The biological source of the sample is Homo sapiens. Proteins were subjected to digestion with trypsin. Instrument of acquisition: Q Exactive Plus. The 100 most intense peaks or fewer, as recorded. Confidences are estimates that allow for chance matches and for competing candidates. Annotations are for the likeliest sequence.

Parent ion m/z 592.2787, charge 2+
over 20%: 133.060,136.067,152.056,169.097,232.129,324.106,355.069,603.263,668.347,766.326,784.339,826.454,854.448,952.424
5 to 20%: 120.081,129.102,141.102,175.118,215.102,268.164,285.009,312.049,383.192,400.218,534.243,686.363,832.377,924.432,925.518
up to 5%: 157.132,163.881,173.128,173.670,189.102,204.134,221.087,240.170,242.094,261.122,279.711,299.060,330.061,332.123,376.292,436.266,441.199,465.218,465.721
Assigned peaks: y1 +N = 133.06 | y2 +V = 232.13 | y4 +PA = 400.22 | b2 +RS[+79.9663] = 324.11 | b4 +PL = 534.24 | b6 +SY = 784.34 | b7 2+ +P = 441.20 | b8 +A = 952.42 | y2-NH3 = 215.10 | y4-NH3 = 383.19 | b4-H3PO4 = 436.27 | b5-H2O = 603.26 | b6-H3PO4 = 686.36 | b6-H2O = 766.33 | b8-H3PO4 = 854.45 | a8 = 924.43 | int(PA-CO) = 141.10 | int(PA) = 169.10 | int(YP) = 261.12 | int(PAV) = 268.16
Peptide call: RS[+79.9663]PLSYPAVN 0.99
Mods: phosphorylation on S2; Explained intensity: 65%; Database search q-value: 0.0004; Protein match: Dedicator of cytokinesis protein 4 (DOCK4, Q8N1I0); Location: 1630-1639; Organism: Homo sapiens; Observed mass: 1182.543 Da; Termini: one end was not made by the enzyme